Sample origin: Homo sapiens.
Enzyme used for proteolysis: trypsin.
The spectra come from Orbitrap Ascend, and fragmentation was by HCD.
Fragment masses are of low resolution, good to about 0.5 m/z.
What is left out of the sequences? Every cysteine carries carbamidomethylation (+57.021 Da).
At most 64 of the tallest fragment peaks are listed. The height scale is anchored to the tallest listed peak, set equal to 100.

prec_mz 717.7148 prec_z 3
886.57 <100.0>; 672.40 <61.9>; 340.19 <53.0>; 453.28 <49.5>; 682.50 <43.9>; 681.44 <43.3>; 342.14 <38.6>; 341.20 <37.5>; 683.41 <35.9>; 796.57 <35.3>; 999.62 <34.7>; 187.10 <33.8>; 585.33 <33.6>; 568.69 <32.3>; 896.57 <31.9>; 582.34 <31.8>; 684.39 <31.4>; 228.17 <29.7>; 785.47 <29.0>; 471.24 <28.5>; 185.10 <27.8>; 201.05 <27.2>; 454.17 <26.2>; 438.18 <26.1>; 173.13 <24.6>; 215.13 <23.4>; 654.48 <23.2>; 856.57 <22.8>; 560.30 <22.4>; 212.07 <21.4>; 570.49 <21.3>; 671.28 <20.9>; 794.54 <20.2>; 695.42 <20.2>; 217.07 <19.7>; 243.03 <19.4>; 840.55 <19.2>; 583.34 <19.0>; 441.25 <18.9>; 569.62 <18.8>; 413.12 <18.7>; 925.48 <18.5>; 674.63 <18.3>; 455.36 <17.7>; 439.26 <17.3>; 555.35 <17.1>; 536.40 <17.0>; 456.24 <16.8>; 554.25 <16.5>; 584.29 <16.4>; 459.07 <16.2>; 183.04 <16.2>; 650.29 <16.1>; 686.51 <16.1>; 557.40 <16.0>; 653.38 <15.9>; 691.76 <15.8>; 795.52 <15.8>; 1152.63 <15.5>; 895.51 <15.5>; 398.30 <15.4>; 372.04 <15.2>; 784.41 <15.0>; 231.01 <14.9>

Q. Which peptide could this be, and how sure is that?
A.
1) NLNPEDIDQLITISGMVIR(+10) (0.99)

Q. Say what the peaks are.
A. 185.10 y1; 228.17 b2; 342.14 b3; 585.33 y5; 672.40 y6; 785.47 y7; 886.57 y8; 999.62 y9; 1152.63 b10